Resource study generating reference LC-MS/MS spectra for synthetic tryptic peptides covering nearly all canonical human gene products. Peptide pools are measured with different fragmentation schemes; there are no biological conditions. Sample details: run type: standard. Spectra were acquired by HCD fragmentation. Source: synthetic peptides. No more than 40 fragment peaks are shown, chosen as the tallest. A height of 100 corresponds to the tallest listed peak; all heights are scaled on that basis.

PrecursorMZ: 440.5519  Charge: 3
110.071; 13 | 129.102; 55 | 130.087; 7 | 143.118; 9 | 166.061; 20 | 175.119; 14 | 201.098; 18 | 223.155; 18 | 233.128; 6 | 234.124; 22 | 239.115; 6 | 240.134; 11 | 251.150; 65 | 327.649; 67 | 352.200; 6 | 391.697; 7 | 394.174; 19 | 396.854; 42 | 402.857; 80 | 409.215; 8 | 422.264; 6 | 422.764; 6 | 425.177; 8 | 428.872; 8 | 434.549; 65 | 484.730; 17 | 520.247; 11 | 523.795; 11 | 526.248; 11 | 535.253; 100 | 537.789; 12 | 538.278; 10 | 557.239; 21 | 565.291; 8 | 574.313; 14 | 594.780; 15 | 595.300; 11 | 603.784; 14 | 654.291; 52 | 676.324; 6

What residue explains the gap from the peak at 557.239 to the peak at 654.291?
That is a gap of 97.052, so it matches proline (P) (residue mass 97.053).

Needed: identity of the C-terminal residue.
Lysine, written K.

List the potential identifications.
LHTGEKPYSC(cam)K 0.99

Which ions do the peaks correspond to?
[(110.071, "H immonium"), (129.102, "y1-H2O"), (130.087, "y1-NH3"), (223.155, "a2"), (239.115, "internal HT"), (251.150, "b2"), (327.649, "y5 2+"), (352.200, "b3"), (391.697, "y6 2+"), (394.174, "y3"), (402.857, "y10 3+"), (409.215, "b4"), (425.177, "internal HTGE"), (434.549, "prec-H2O 3+"), (484.730, "y8 2+"), (520.247, "b5-H2O"), (526.248, "y9-H2O 2+"), (535.253, "y9 2+"), (557.239, "y4"), (594.780, "y10-H2O 2+"), (603.784, "y10 2+"), (654.291, "y5")]